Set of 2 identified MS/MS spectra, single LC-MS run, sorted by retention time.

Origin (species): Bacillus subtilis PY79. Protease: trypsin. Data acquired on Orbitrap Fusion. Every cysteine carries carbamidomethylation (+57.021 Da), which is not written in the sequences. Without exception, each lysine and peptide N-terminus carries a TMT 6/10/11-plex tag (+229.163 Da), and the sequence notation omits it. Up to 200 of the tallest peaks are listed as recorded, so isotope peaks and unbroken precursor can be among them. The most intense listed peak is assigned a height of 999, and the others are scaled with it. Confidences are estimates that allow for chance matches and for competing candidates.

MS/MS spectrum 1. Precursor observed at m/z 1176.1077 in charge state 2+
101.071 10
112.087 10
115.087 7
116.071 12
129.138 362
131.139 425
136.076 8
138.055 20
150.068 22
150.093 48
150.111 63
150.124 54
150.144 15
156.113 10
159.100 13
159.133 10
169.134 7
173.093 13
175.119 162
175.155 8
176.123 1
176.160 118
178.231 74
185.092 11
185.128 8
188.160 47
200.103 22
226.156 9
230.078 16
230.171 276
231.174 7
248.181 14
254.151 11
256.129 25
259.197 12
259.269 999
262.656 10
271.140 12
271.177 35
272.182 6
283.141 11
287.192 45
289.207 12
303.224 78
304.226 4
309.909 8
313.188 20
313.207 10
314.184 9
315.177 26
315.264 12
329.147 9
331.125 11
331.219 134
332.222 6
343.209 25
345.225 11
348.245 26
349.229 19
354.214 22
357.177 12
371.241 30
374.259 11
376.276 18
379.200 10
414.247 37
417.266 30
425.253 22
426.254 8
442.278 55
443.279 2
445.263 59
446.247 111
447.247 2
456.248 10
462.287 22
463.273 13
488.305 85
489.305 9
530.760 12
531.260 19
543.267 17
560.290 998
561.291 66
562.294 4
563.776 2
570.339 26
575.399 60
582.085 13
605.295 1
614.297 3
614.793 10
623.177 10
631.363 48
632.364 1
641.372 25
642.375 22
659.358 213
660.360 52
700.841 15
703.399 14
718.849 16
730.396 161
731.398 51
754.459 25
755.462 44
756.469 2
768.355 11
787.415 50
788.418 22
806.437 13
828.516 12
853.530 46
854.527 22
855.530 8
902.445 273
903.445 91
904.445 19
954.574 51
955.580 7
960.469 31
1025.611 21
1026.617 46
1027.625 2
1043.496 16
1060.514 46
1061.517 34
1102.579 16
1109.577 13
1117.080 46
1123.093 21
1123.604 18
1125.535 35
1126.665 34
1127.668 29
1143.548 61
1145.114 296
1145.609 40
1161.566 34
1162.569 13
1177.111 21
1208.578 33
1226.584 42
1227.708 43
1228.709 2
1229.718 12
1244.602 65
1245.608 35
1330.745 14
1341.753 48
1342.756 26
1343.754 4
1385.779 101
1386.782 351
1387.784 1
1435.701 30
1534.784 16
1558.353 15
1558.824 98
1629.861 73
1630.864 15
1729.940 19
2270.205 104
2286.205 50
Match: TNDVAGDGTTTATVLAQAM[+15.9949]IR [secure]
Mods: oxidation on M19 | Calculated mass: 2350.2001 Da | Mass error: +0.3 ppm | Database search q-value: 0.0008 | From protein: Chaperonin GroEL (groEL, P28598) | Residues: 80-100 | Species: Bacillus subtilis | Precursor neutral mass: 2350.201 Da
Annotation: imm Q = 101.071, imm R-NH3 = 112.087, tag reporter = 129.138, tag reporter = 131.139, y1 = 175.119, y1 M+1 = 176.123, int GDG = 230.078, tag ion = 230.171, tag ion M+1 = 231.174, int AQA = 271.140, y2-NH3 = 271.177, y2-NH3 M+1 = 272.182, a1 = 303.224, a1 M+1 = 304.226, int LAQ = 313.188, int NDV = 329.147, int GDGT = 331.125, b1 = 331.219, b1 M+1 = 332.222, y3-CH4SO = 371.241, a2 = 417.266, y4-CH4SO = 442.278, y4-CH4SO M+1 = 443.279, b2 = 445.263, b3-NH3 = 543.267, b3 = 560.290, b3 M+1 = 561.291, b3 M+2 = 562.294, y5-CH4SO = 570.339, a4 = 631.363, a4 M+1 = 632.364, y6-CH4SO = 641.372, y6-CH4SO M+1 = 642.375, b4 = 659.358, b4 M+1 = 660.360, b5 = 730.396, b5 M+1 = 731.398, y7-CH4SO = 754.459, b6 = 787.415, b6 M+1 = 788.418, y8-CH4SO = 853.530, y8-CH4SO M+1 = 854.527, y8-CH4SO M+2 = 855.530, b7 = 902.445, b7 M+1 = 903.445, b7 M+2 = 904.445, y9-CH4SO = 954.574, y9-CH4SO M+1 = 955.580, y10-CH4SO = 1025.611, b9-NH3 = 1043.496, b9 = 1060.514, b9 M+1 = 1061.517, y11-CH4SO = 1126.665, y11-CH4SO M+1 = 1127.668, b10-H2O = 1143.548, b10 = 1161.566, b10 M+1 = 1162.569, y12-CH4SO = 1227.708, y12-CH4SO M+1 = 1228.709, b11-H2O = 1244.602, b11-H2O M+1 = 1245.608, y14-CH4SO = 1385.779

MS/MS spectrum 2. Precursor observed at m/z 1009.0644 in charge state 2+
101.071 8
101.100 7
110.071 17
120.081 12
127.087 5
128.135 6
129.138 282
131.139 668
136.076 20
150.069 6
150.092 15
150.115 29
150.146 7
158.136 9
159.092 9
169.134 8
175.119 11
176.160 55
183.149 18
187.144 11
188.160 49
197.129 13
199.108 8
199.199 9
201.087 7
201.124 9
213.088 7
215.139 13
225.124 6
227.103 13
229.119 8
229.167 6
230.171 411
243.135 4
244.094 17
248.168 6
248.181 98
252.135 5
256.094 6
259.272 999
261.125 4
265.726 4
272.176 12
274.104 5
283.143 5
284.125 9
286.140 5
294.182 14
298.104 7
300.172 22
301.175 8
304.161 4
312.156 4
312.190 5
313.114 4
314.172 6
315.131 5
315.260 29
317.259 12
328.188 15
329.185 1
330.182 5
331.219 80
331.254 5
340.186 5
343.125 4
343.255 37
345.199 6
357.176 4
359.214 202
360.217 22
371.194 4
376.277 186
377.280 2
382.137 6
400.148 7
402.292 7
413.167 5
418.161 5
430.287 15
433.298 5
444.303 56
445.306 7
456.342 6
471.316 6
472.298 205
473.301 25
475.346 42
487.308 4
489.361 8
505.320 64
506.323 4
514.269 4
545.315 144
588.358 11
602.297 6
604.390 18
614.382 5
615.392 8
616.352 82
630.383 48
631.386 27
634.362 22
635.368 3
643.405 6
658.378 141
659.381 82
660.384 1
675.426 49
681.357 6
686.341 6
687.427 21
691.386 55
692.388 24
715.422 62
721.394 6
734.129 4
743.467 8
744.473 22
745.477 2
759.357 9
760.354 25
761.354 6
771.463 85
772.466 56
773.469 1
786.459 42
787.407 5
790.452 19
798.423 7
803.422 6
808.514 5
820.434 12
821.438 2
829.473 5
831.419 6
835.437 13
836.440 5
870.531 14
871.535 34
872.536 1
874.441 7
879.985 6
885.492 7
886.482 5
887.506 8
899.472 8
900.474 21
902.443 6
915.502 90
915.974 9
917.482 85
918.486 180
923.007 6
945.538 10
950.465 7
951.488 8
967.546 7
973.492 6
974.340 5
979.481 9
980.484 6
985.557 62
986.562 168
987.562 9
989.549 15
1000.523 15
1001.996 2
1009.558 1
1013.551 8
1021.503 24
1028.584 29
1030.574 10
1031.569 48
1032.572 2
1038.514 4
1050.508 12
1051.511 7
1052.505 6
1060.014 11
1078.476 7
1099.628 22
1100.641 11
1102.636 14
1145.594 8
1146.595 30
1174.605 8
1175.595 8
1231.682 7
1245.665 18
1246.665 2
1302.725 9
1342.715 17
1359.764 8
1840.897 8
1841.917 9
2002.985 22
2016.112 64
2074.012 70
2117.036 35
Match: LSDAVAELAQDAEVK [secure]
Mods: only the fixed ones | Calculated mass: 2016.1145 Da | Mass error: -0.1 ppm | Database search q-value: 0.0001 | From protein: Uncharacterized metallophosphoesterase YunD (yunD, O32133) | Residues: 277-291 | Species: Bacillus subtilis | Precursor neutral mass: 2016.114 Da
Annotation: imm Q = 101.071, tag reporter = 128.135, tag reporter = 129.138, tag reporter = 131.139, tag ion = 230.171, a1 = 315.260, b1 = 343.255, y1 = 376.277, y1 M+1 = 377.280, a2 = 402.292, b2 = 430.287, y2 = 475.346, b3 = 545.315, a4 = 588.358, y3 = 604.390, b4 = 616.352, y4 = 675.426, a5 = 687.427, b5 = 715.422, b6 = 786.459, y5 = 790.452, a7 = 887.506, b7 = 915.502, y7 = 989.549, b8 = 1028.584, b9 = 1099.628, y8 = 1102.636, y9 = 1231.682, y10 = 1302.725, b11 = 1342.715